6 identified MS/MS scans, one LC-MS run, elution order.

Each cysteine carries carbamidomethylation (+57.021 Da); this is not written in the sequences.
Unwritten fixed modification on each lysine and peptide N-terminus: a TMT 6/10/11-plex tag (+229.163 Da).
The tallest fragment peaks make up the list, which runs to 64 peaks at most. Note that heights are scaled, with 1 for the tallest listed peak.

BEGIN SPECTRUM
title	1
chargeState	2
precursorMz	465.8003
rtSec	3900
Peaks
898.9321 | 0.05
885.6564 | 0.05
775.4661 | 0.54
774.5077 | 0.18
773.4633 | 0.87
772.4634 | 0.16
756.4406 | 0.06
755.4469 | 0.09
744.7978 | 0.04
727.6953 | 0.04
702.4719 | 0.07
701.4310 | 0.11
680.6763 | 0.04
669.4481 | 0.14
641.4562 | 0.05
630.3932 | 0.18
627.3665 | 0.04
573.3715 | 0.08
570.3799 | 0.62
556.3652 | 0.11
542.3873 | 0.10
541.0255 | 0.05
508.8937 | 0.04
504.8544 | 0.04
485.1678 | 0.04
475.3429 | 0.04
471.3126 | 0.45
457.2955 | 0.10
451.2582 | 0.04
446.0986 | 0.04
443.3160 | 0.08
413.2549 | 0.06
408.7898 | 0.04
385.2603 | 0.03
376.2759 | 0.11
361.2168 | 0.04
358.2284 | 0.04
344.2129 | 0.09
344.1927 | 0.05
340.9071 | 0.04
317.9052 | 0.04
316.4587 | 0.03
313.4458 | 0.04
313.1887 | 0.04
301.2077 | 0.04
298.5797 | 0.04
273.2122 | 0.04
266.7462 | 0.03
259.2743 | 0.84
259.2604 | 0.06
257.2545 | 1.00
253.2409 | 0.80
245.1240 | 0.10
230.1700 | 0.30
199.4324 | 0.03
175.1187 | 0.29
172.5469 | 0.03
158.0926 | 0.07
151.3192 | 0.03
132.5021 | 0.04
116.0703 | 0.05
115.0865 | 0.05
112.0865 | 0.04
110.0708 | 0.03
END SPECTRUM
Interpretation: AGLVVSR
Est. probability: 0.99
Modified residues: only the fixed ones
Explained intensity: 30%
Protein: Mitochondrial carrier (MGAL_10B090747, A0A8B6CZS1)
Protein positions: 244-250
Protein's organism: Mytilus galloprovincialis
Fragment matches:
112.0865	imm. R-NH3
158.0926	y1-NH3
175.1187	y1
230.1700	whole tag
245.1240	y2-NH3
273.2122	a1
301.2077	b1
344.1927	y3-NH3
358.2284	b2
361.2168	y3
443.3160	a3
471.3126	b3
542.3873	a4
570.3799	b4
573.3715	y5
630.3932	y6
641.4562	a5
669.4481	b5

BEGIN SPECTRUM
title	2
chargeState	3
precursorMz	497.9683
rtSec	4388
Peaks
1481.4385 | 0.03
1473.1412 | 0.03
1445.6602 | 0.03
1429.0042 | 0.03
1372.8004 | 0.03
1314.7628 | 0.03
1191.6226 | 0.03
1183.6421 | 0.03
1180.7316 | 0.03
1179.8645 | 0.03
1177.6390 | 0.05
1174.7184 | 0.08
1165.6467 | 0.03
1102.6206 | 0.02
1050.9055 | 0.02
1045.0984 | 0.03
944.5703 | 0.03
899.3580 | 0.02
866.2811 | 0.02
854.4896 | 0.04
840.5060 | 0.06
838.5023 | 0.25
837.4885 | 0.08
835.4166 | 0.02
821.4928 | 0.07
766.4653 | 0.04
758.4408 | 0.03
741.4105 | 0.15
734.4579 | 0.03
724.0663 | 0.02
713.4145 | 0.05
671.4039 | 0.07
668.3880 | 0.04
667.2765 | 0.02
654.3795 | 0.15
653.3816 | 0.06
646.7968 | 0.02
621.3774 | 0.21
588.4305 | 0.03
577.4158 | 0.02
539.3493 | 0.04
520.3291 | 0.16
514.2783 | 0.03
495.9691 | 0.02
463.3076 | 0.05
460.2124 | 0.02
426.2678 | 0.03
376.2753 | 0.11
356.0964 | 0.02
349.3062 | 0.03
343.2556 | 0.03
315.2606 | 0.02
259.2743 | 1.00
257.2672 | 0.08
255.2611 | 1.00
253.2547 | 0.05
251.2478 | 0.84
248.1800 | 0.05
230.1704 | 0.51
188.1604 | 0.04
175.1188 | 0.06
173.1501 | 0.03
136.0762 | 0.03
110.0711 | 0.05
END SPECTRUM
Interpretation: GRLDSITGSK
Est. probability: 0.99
Modified residues: only the fixed ones
Explained intensity: 26%
Protein: Phosphoinositide-3-kinase, regulatory subunit (MGAL_10B072338, A0A8B6DN75)
Protein positions: 716-725
Protein's organism: Mytilus galloprovincialis
Fragment matches:
230.1704	whole tag
376.2753	y1
426.2678	b2-NH3
463.3076	y2
520.3291	y3
539.3493	b3-NH3
621.3774	y4
654.3795	b4-NH3
671.4039	b4
734.4579	y5
741.4105	b5-NH3
758.4408	b5
821.4928	y6
854.4896	b6-NH3

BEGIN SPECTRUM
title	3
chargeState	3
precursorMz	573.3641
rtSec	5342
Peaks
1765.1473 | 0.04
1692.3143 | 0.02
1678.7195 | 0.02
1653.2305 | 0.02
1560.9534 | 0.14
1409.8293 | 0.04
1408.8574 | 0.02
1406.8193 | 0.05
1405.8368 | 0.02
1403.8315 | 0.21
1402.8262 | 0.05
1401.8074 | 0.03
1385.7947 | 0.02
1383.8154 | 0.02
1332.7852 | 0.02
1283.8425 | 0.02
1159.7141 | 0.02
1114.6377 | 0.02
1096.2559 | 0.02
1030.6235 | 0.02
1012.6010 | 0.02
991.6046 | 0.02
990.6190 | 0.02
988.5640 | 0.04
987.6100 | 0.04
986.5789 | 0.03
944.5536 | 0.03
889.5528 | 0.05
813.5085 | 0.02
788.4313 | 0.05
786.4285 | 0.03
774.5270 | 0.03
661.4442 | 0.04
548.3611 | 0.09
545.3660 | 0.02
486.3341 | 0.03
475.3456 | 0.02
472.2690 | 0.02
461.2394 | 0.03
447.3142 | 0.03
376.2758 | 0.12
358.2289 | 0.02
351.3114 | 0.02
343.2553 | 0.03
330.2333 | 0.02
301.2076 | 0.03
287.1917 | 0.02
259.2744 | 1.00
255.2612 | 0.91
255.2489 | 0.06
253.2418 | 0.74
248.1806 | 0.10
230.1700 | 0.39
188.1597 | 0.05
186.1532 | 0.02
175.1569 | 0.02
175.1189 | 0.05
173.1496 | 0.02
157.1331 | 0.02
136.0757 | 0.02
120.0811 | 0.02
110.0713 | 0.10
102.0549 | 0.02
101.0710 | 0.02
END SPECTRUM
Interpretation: GANKDLLTAK
Est. probability: 0.90
Modified residues: only the fixed ones
Explained intensity: 16%
Protein: Ankyrin repeat domain-containing protein 40 (MGAL_10B088505, A0A8B6DCT4)
Protein positions: 65-74
Protein's organism: Mytilus galloprovincialis
Fragment matches:
230.1700	whole tag
287.1917	b1
330.2333	a2
358.2289	b2
376.2758	y1
447.3142	y2
472.2690	b3
548.3611	y3
661.4442	y4
774.5270	y5
889.5528	y6
944.5536	b5

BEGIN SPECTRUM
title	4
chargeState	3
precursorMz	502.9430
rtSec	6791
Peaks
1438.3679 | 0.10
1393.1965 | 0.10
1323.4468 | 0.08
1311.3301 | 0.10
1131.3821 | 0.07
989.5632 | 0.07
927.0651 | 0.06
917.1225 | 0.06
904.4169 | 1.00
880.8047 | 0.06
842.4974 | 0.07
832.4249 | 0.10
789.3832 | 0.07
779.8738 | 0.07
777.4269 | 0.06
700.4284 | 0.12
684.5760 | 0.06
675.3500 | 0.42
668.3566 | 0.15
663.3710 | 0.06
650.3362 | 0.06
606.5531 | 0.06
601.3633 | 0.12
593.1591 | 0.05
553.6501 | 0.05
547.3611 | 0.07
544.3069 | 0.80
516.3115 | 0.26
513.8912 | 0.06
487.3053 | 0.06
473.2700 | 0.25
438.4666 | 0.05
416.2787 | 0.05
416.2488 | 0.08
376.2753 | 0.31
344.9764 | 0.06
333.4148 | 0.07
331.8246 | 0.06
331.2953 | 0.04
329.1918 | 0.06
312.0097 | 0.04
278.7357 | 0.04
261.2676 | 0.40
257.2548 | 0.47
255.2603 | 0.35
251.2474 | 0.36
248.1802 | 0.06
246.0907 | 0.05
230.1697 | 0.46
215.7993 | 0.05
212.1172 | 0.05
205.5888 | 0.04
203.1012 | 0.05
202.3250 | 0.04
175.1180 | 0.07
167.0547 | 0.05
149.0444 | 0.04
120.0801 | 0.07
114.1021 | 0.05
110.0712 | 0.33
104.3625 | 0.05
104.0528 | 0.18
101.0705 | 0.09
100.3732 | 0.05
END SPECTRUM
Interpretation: WGAMNDVQK
Est. probability: 0.99
Modified residues: only the fixed ones
Explained intensity: 44%
Protein: High mobility group protein B1 (MGAL_10B052836, A0A8B6BX65)
Protein positions: 55-63
Protein's organism: Mytilus galloprovincialis
Fragment matches:
101.0705	imm. Q
104.0528	imm. M
230.1697	whole tag
376.2753	y1
416.2488	b1
473.2700	b2
487.3053	y2-NH3
516.3115	a3
544.3069	b3
675.3500	b4
789.3832	b5
904.4169	b6

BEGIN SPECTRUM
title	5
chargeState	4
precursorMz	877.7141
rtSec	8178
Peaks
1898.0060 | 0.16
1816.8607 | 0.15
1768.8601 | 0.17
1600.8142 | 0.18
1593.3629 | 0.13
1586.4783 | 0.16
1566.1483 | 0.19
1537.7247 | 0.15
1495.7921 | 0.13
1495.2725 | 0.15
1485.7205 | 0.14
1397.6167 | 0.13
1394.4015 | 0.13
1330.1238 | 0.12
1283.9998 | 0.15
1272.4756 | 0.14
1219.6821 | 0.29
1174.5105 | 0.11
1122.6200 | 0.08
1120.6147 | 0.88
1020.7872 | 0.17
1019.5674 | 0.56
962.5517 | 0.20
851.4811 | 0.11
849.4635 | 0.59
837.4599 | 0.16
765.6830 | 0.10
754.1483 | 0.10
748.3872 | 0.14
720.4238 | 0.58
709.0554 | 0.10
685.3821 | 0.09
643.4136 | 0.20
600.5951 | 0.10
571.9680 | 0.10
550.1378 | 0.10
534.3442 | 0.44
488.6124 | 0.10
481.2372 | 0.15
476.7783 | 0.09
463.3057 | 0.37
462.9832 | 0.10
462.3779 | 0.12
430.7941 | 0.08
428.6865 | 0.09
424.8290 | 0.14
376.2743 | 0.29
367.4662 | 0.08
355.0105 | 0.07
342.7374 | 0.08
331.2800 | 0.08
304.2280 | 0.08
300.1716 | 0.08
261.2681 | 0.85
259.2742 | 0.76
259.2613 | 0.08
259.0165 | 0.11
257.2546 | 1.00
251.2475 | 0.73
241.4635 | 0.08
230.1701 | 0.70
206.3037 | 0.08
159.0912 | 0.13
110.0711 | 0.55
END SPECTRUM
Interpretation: SGNKFDETASLTEHGQQVTGIEWASK
Est. probability: 0.90
Modified residues: only the fixed ones
Explained intensity: 40%
Protein: Arp2/3 complex 41 kDa subunit (MGAL_10B001412, A0A8B6FA18)
Protein positions: 39-64
Protein's organism: Mytilus galloprovincialis
Fragment matches:
110.0711	imm. H
159.0912	imm. W
230.1701	whole tag
376.2743	y1
463.3057	y2
481.2372	internal-LTEH
534.3442	y3
720.4238	y4
748.3872	b10 2+
849.4635	y5
962.5517	y6
1019.5674	y7
1120.6147	y8
1219.6821	y9

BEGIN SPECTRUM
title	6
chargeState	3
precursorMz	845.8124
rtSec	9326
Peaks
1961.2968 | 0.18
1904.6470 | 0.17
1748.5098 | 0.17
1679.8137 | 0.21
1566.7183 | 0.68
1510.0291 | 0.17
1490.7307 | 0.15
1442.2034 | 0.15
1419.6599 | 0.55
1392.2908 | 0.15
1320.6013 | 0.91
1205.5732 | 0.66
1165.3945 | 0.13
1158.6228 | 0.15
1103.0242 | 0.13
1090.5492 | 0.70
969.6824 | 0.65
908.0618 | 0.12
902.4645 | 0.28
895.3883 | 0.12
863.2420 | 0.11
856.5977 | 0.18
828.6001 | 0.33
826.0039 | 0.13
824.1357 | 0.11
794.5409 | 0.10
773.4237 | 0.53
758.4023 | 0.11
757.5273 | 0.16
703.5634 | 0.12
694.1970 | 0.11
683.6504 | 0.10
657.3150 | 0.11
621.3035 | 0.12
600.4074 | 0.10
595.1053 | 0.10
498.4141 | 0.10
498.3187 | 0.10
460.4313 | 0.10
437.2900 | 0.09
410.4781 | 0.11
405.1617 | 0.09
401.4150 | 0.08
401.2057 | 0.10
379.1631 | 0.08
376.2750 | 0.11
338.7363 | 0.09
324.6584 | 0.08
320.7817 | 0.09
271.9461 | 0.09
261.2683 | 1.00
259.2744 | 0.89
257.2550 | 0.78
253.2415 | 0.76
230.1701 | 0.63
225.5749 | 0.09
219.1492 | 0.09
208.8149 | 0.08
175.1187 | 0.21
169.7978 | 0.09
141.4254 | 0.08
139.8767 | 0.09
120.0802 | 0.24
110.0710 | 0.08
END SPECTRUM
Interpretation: KLGVLFVDDSTESINNAVR
Est. probability: 0.99
Modified residues: only the fixed ones
Explained intensity: 46%
Protein: VWFA domain-containing protein (MGAL_10B022717, A0A8B6CQI1)
Protein positions: 747-765
Protein's organism: Mytilus galloprovincialis
Fragment matches:
120.0802	imm. F
175.1187	y1
230.1701	whole tag
405.1617	internal-STES
757.5273	b3
773.4237	y7
828.6001	a4
856.5977	b4
902.4645	y8
969.6824	b5
1090.5492	y10
1205.5732	y11
1320.6013	y12
1419.6599	y13
1566.7183	y14
1679.8137	y15

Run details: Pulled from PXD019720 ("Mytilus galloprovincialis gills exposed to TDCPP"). Sample origin: Mytilus galloprovincialis. Sample details: run type: fraction series; material: gills; mixed conditions: control, solvent control (acetone) and TDCPP 10 µg/L at 7 and 28 days; extract: high pH reversed-phase peptide fraction; fraction: fraction 6. The digest was prepared with trypsin. The spectra were recorded on LTQ Orbitrap Elite.